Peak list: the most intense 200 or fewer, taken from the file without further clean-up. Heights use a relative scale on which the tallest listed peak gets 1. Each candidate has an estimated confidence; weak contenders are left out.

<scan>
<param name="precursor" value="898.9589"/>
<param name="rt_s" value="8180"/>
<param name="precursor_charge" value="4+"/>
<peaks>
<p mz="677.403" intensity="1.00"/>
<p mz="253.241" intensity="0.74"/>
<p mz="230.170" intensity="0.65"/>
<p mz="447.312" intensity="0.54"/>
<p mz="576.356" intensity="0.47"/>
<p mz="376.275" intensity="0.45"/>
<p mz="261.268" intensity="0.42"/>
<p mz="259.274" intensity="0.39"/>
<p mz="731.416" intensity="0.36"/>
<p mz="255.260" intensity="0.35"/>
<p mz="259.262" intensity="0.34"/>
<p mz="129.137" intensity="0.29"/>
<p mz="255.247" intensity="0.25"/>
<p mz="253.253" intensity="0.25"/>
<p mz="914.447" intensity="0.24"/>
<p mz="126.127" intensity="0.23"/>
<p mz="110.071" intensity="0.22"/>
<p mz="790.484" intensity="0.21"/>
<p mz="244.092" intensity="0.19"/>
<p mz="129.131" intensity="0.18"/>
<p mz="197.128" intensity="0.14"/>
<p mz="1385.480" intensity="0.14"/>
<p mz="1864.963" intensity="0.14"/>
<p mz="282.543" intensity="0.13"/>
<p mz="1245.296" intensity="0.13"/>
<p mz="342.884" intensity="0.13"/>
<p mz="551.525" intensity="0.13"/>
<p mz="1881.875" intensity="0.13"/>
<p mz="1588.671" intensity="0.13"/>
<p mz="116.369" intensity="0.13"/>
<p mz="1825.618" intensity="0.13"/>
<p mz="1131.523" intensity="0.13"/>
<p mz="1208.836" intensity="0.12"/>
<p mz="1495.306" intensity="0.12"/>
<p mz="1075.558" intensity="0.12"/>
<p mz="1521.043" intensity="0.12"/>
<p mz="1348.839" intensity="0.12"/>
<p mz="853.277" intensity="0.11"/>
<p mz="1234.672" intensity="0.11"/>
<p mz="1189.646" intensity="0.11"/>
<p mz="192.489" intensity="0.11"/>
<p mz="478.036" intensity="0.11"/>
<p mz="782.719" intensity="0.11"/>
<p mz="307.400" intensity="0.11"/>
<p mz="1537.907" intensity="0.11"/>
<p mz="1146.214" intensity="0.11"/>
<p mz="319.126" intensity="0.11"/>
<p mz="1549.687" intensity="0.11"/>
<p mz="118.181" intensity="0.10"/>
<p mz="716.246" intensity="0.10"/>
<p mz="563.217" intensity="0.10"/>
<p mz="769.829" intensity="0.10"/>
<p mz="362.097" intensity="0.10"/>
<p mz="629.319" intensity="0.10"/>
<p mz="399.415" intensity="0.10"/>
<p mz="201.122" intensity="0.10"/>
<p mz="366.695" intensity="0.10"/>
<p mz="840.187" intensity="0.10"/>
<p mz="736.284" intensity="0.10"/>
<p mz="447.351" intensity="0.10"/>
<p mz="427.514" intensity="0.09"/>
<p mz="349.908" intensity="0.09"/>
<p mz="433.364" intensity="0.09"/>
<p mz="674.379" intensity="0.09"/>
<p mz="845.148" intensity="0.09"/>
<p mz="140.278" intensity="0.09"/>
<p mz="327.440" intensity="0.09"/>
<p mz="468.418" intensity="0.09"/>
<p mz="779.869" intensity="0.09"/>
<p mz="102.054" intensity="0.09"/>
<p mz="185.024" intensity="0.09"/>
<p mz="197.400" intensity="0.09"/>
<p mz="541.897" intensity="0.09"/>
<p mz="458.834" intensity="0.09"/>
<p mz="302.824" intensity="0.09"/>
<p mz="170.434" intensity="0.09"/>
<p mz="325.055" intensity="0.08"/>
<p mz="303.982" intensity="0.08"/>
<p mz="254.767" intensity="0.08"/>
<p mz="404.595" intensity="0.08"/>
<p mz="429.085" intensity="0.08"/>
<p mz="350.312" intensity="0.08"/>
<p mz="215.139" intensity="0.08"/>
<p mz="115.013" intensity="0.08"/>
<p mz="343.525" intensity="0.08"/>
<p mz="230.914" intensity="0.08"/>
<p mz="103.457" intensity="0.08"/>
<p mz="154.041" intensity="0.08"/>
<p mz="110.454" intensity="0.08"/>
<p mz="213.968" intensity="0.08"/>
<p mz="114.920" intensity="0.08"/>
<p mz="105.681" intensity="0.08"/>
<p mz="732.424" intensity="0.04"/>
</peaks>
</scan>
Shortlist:
1. STAGGK[TMT6plex]PMEITGTHTEMTSDEAVELITEAK[TMT6plex]: 0.90
Modified residues: a TMT 6/10/11-plex tag on K6 and a TMT 6/10/11-plex tag on K30; Molecular formula: C146[13C]8H256N36[15N]2O55S2; Mass error: +0.3 ppm; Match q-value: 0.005; Measured neutral mass: 3591.806 Da
What each peak is: y4+ at 677.403; whole tag at 230.170; y2+ at 447.312; y3+ at 576.356; y1+ at 376.275; b6+ at 731.416; reporter ion at 129.137; b16++ at 914.447; reporter ion at 126.127; immonium H at 110.071; y5+ at 790.484; reporter ion at 129.131; b20++ at 1131.523; immonium E at 102.054; b6+ M+1 at 732.424

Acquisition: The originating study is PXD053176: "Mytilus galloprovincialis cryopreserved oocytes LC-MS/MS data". In terms of species, the sample is from Mytilus galloprovincialis. The sample: material: oocytes; multiplexed conditions: seawater control, DMSO 1.5 M, ethylene glycol 1.5 M, each cryoprotectant with flash freezing or monitored slow freezing; fraction: 3. The peptides result from digestion with trypsin. Spectrometer: LTQ Orbitrap Elite.